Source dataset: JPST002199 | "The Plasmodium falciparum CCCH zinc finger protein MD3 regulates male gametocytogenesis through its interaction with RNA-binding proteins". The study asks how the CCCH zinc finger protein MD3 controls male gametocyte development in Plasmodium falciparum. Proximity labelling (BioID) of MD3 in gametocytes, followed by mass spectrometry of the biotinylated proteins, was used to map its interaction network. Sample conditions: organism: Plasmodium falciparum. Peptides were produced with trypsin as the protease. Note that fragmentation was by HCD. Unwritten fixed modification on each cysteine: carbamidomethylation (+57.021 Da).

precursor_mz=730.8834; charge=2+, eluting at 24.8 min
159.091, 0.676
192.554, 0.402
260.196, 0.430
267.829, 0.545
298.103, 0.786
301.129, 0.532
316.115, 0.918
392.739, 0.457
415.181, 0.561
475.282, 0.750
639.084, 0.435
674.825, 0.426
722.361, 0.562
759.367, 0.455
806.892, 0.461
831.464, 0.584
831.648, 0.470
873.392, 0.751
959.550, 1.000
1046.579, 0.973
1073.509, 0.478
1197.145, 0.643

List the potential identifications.
* (+42.01)-ASDVSKENISQLK | 0.99

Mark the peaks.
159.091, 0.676 [n/a]
192.554, 0.402 [n/a]
260.196, 0.430 [y2]
267.829, 0.545 [n/a]
298.103, 0.786 [b3-H2O]
301.129, 0.532 [n/a]
316.115, 0.918 [b3]
392.739, 0.457 [n/a]
415.181, 0.561 [b4]
475.282, 0.750 [y4]
639.084, 0.435 [n/a]
674.825, 0.426 [n/a]
722.361, 0.562 [parent-NH3++]
759.367, 0.455 [n/a]
806.892, 0.461 [n/a]
831.464, 0.584 [y7]
831.648, 0.470 [n/a]
873.392, 0.751 [b8]
959.550, 1.000 [y8]
1046.579, 0.973 [y9]
1073.509, 0.478 [b10]
1197.145, 0.643 [n/a]

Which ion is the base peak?
m/z: 959.550 | Ion: y8 | Description: the last 8 residues (KENISQLK), charge 1+

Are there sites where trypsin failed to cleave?
Number missed: 1, directly after K6.